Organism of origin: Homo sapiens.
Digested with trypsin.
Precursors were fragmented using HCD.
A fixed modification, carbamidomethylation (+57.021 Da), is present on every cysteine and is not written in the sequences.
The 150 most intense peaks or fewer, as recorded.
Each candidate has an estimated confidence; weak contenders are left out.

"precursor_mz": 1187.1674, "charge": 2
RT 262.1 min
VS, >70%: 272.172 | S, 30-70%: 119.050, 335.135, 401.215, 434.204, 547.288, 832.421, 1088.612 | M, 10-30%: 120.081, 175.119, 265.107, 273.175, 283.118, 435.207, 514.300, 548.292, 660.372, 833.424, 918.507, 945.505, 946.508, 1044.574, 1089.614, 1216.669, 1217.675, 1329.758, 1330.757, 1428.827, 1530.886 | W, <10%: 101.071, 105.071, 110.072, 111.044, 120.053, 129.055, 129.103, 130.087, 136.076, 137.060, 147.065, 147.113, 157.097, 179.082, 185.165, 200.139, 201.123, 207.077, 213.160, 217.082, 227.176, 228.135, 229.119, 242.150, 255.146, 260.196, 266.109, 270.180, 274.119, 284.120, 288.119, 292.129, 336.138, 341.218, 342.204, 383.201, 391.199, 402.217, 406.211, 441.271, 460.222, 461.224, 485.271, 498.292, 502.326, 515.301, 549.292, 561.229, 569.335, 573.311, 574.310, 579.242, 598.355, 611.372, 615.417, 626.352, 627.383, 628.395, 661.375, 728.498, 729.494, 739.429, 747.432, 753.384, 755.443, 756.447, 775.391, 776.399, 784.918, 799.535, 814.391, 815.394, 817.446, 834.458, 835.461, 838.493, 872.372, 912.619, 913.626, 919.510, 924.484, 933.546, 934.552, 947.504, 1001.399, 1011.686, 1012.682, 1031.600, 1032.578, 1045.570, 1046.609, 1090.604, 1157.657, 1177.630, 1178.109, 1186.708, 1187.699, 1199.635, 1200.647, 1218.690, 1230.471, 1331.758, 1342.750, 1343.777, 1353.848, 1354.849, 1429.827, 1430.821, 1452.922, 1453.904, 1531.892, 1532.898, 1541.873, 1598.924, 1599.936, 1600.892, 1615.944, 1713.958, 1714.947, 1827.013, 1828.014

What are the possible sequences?
1. [Carbamyl]-YQVLLDGLVLQGLYQLLEPR, 0.99

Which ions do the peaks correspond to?
- 175.12: y1
- 272.17: y2
- 401.22: y3
- 514.30: y4
- 627.38: y5
- 755.44: y6
- 918.51: y7
- 1088.61: y9
- 1216.67: y10
- 1329.76: y11
- 1428.83: y12
- 1598.92: y14
- 1713.96: y15
- 207.08: b1
- 335.14: b2
- 434.20: b3
- 547.29: b4
- 660.37: b5
- 832.42: b7
- 945.51: b8
- 1044.57: b9
- 1157.66: b10
- 1342.75: b12
- 255.15: y2-NH3
- 383.20: y3-H2O
- 1199.64: y10-NH3
- 815.39: b7-NH3
- 179.08: a1
- 406.21: a3
- 185.17: internal-VL-CO
- 200.14: internal-QV-CO
- 201.12: internal-LD-CO
- 213.16: internal-VL
- 227.18: internal-LL
- 228.14: internal-QV
- 229.12: internal-LD
- 242.15: internal-LQ
- 270.18: internal-GLV
- 292.13: internal-YQ
- 341.22: internal-QVL
- 342.20: internal-LLD
- 441.27: internal-VLLD
- 101.07: Q immonium
- 136.08: Y immonium
- 273.18: y2 M+1
- 336.14: b2 M+1
- 402.22: y3 M+1
- 435.21: b3 M+1
- 515.30: y4 M+1
- 548.29: b4 M+1
- 549.29: b4 M+2
- 661.38: b5 M+1
- 756.45: y6 M+1
- 833.42: b7 M+1
- 919.51: y7 M+1
- 946.51: b8 M+1
- 947.50: b8 M+2
- 1045.57: b9 M+1
- 1089.61: y9 M+1
- 1200.65: y10-NH3 M+1
- 1217.68: y10 M+1
- 1330.76: y11 M+1
- 1331.76: y11 M+2
- 1429.83: y12 M+1
- 1430.82: y12 M+2
- 1599.94: y14 M+1
- 1714.95: y15 M+1